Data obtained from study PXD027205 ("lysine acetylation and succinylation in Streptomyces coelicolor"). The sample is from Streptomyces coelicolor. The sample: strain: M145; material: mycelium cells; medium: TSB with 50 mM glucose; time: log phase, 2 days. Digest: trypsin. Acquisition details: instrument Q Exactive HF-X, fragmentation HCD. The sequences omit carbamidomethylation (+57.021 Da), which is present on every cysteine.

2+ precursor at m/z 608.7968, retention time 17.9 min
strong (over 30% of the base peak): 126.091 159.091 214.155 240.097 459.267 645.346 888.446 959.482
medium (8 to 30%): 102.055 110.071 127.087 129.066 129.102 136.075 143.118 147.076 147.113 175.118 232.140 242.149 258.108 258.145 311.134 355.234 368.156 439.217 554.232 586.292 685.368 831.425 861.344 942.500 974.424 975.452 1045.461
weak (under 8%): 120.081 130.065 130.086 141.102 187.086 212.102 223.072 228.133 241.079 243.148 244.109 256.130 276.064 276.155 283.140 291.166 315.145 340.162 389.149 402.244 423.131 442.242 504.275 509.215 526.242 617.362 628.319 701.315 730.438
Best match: EQAGWWGK(+42.01)GR
Confidence in the match: 99%
Mods: acetylation on K8 | Calculated mass: 1215.5785 Da | Mass error: +0.4 ppm | Intensity explained: 61% | Bond coverage: 8 of 9 | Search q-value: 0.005 | Protein match: Phenylalanine--tRNA ligase beta subunit (pheT, O88054) | Location: 641-650 | Neutral mass: 1215.579 Da | Stretches of unproven order: E1-Q2
Peaks accounted for: 126.091 imm. K(ac)-NH3 | 645.346 y5 | 459.267 y4 | 959.482 y8 | 240.097 b2-H2O | 888.446 y7 | 159.091 imm. W | 129.066 int. AG | 311.134 b3-H2O | 143.118 imm. K(ac) | 258.108 b2 | 831.425 y6 | 368.156 b4-H2O | 232.140 y2 | 102.055 a1 | 175.118 y1 | 554.232 b5-H2O | 244.109 int. GW | 402.244 y3 | 241.079 b2-NH3 | 315.145 int. AGW | 228.133 int. GK(+42.01) | 628.319 y5-NH3 | 442.242 y4-NH3